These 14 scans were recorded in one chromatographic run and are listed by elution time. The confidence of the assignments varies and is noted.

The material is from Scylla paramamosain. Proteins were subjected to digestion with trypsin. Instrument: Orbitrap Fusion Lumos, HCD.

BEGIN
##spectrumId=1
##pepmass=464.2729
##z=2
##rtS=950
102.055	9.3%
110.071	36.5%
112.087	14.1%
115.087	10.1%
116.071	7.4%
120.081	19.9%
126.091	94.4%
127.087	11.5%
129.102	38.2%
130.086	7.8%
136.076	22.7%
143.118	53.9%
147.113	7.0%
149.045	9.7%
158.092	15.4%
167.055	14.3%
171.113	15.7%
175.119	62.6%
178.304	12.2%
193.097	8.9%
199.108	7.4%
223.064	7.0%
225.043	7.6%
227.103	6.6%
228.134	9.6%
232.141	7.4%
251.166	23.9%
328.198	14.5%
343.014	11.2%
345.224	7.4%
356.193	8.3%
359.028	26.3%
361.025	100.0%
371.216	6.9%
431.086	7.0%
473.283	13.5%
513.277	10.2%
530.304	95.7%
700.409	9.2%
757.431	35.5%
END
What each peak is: {"175.119": "y_1", "232.141": "y_2", "473.283": "y_4", "700.409": "y_7", "228.134": "b_3", "356.193": "b_5", "158.092": "y_1-NH3", "129.102": "a_2", "328.198": "a_5", "112.087": "R-NH3 immonium"}
Sequence: GVAAGVLQGR
Confidence: 65%
Other possibilities: -

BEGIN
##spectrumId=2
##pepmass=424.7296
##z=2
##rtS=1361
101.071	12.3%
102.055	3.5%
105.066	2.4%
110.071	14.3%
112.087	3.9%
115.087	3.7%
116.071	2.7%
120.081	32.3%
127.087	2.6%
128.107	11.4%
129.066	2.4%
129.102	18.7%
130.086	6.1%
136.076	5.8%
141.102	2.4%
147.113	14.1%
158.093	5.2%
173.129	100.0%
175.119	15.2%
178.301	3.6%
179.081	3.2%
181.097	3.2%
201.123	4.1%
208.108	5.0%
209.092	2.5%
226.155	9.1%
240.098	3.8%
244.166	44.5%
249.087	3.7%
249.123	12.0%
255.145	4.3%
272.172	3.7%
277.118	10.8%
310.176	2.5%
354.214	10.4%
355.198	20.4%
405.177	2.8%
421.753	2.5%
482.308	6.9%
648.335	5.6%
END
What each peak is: none
Sequence: unknown

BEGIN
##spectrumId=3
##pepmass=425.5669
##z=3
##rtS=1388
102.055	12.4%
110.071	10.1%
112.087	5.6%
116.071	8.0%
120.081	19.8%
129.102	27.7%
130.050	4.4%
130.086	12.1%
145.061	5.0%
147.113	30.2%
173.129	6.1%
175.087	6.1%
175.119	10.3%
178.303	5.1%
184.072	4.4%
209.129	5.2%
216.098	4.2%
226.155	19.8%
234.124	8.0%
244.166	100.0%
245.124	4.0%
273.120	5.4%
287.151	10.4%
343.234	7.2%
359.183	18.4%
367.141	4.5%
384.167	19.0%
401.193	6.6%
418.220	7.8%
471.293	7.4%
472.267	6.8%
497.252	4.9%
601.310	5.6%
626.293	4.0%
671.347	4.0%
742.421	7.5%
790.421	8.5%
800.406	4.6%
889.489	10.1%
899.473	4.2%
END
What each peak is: none
Sequence: unidentified

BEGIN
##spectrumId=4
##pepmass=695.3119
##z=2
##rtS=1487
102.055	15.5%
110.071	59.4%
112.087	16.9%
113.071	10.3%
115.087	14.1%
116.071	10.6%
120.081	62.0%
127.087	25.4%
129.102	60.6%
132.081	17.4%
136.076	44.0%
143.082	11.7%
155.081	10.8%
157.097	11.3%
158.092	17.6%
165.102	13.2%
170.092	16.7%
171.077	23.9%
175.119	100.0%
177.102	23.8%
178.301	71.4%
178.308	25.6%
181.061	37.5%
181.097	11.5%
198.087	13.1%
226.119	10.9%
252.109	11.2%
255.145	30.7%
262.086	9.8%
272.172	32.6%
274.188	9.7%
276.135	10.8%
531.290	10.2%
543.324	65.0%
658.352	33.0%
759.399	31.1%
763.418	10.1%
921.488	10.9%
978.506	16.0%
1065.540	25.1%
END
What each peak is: none
Sequence: unknown

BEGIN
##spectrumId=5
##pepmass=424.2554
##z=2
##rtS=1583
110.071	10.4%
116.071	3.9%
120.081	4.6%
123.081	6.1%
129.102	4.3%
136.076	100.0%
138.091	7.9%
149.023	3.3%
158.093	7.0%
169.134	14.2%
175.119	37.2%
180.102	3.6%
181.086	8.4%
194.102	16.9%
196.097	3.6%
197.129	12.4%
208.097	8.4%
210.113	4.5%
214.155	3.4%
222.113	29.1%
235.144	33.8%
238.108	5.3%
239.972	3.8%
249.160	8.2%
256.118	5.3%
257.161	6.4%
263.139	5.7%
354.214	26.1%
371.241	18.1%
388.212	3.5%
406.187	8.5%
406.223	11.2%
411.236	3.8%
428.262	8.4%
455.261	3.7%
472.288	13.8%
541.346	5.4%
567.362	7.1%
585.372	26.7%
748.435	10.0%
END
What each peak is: {"175.119": "y_1", "371.241": "y_3", "472.288": "y_4", "585.372": "y_5", "748.435": "y_6", "263.139": "b_2", "158.093": "y_1-NH3", "257.161": "y_2-NH3", "354.214": "y_3-NH3", "455.261": "y_4-NH3", "567.362": "y_5-H2O", "235.144": "a_2", "169.134": "internal-PV-CO", "197.129": "internal-PV", "136.076": "Y immonium"}
Sequence: VYLTPVR
Confidence: 90%
Other possibilities: -

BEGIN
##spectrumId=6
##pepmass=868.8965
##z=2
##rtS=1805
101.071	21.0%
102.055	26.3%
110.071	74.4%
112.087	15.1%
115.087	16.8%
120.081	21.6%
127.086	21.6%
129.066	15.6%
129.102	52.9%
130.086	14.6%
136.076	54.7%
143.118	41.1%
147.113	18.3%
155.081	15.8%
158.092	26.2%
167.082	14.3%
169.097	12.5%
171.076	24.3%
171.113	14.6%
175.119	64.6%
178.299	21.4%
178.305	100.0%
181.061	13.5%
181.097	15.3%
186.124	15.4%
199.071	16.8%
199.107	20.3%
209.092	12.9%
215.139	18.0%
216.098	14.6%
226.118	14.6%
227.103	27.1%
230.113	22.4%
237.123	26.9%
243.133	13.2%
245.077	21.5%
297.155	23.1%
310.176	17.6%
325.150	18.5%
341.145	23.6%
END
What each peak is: none
Sequence: unknown

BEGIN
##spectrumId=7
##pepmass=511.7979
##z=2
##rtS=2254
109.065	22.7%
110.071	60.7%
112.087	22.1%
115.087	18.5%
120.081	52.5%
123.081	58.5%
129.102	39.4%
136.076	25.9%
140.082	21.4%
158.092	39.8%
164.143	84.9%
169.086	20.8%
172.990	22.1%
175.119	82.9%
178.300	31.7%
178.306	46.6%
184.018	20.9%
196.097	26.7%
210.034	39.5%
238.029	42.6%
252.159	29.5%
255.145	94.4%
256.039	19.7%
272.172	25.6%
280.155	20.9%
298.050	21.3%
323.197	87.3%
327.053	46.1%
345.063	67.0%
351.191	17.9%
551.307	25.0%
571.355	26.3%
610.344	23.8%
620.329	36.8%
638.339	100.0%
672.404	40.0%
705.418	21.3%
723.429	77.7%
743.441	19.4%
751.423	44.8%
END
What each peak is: {"175.119": "y_1", "272.172": "y_2", "571.355": "y_5", "638.339": "b_5", "751.423": "b_6", "158.092": "y_1-NH3", "255.145": "y_2-NH3", "620.329": "b_5-H2O", "610.344": "a_5", "723.429": "a_6", "110.071": "H immonium", "112.087": "R-NH3 immonium"}
Sequence: HWKSVIPR
Confidence: 70%
Other possibilities: -

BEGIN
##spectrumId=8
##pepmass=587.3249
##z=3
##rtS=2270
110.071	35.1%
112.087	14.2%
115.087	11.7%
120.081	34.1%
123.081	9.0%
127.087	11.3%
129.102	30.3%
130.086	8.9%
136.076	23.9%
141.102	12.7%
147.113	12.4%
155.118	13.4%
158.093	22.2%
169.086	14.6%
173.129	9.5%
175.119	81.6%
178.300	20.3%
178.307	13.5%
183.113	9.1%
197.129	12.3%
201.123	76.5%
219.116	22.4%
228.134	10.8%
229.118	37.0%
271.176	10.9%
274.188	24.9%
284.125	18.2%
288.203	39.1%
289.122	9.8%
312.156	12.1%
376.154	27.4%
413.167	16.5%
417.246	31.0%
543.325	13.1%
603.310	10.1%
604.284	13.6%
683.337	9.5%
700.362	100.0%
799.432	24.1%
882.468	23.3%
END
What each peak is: {"175.119": "y_1", "274.188": "y_2", "604.284": "b_5", "799.432": "y_7-NH3", "158.093": "a_2", "112.087": "R-NH3 immonium", "120.081": "F immonium"}
Sequence: QGRFDINLRGSLEVR
Confidence: 60%
Other possibilities: -
Another precursor seems to contribute: DIM(+15.99)VPADELR, charge 2, m/z 587.79; its peaks: b_2 229.118, y_2 288.203, b_3 376.154, y_3 417.246, y_5 603.310, y_6 700.362

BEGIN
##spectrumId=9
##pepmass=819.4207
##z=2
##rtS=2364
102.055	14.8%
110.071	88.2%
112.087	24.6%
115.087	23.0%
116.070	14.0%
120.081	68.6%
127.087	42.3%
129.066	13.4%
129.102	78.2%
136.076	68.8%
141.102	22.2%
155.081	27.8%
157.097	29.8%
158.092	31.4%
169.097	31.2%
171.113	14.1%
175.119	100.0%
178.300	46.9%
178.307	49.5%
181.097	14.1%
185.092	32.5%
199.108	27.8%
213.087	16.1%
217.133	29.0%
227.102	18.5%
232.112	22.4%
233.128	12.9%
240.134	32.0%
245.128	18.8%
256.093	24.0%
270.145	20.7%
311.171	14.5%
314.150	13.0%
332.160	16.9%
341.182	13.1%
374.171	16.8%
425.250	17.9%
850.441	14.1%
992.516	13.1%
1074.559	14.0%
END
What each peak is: {"175.119": "y_1", "992.516": "y_10", "199.108": "b_2", "270.145": "b_3", "341.182": "b_4", "158.092": "y_1-NH3", "425.250": "y_4-NH3", "181.097": "b_2-H2O", "171.113": "a_2", "240.134": "internal-PAA", "311.171": "internal-PAAA", "112.087": "R-NH3 immonium", "136.076": "Y immonium"}
Sequence: TPAAAAYSAAYSAGPLR
Confidence: 40%
Other possibilities: -

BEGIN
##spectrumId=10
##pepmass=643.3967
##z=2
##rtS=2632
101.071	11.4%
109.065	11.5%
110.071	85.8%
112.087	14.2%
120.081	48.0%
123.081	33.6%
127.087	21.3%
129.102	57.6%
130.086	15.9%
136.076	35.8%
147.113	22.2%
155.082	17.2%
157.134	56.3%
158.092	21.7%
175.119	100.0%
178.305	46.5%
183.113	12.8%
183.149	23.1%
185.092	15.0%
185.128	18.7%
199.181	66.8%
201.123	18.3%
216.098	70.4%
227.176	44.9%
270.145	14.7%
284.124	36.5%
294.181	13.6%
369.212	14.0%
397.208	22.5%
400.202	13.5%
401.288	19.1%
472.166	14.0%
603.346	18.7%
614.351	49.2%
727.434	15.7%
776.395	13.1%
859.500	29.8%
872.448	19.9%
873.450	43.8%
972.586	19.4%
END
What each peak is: {"147.113": "y_1", "859.500": "y_8", "972.586": "y_9", "129.102": "y_1-H2O", "130.086": "y_1-NH3", "112.087": "R-NH3 immonium"}
Sequence: TLVLSVRAAVEK
Confidence: 50%
Other possibilities: -

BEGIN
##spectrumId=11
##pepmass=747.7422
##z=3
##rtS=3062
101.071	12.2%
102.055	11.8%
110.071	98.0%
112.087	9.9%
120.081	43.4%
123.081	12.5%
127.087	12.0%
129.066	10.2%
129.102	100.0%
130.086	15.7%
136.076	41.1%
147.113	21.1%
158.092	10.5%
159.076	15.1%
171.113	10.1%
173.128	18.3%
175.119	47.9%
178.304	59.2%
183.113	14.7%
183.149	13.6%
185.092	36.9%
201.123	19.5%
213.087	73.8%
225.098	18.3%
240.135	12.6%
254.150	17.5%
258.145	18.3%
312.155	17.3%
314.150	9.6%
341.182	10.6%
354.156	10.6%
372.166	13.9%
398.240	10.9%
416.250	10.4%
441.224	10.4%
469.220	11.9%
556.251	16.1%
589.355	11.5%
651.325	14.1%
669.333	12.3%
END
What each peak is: {"147.113": "y_1", "589.355": "y_5", "416.250": "b_4", "129.102": "y_1-H2O", "130.086": "y_1-NH3", "258.145": "y_2-H2O", "398.240": "b_4-H2O", "312.155": "internal-VPD", "354.156": "internal-SFH-H2O", "372.166": "internal-SFH", "469.220": "internal-PSFH", "556.251": "internal-PSFHS", "669.333": "internal-PSFHSL", "102.055": "E immonium", "110.071": "H immonium", "120.081": "F immonium"}
Sequence: SSKLSAVTVPDVPSFHSLIEK
Confidence: 60%
Other possibilities: -

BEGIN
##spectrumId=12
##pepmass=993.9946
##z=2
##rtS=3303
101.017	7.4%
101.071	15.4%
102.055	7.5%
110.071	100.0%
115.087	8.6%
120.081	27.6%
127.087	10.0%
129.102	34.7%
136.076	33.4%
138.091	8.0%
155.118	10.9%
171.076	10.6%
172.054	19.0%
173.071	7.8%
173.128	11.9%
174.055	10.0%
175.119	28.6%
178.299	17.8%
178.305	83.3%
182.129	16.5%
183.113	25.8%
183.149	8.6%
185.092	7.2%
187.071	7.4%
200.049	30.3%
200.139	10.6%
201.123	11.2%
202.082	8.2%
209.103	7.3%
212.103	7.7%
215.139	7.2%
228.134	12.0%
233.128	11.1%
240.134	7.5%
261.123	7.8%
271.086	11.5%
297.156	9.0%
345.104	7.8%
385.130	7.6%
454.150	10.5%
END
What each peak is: none
Sequence: no reliable match

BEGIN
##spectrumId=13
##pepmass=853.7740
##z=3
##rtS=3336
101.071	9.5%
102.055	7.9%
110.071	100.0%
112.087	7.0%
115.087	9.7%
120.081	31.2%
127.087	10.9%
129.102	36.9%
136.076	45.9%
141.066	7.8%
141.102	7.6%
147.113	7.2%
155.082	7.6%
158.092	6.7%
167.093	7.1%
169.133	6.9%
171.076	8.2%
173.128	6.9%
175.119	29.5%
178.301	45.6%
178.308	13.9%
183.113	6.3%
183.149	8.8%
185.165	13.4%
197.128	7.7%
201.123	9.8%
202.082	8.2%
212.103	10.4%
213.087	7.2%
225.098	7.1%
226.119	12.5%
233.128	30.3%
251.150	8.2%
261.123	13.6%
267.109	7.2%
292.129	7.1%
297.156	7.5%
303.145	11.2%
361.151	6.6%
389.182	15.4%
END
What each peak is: none
Sequence: none found

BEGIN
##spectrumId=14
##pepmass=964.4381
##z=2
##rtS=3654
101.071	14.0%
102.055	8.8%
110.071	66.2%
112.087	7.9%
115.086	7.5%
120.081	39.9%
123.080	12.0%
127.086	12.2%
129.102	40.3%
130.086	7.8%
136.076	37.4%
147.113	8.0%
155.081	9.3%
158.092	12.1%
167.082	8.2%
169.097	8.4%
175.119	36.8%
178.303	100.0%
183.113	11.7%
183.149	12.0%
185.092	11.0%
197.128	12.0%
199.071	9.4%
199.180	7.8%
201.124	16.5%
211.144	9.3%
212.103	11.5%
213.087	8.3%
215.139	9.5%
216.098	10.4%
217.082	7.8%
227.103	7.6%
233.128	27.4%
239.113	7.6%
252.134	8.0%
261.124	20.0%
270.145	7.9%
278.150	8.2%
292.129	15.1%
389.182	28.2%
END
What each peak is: none
Sequence: none found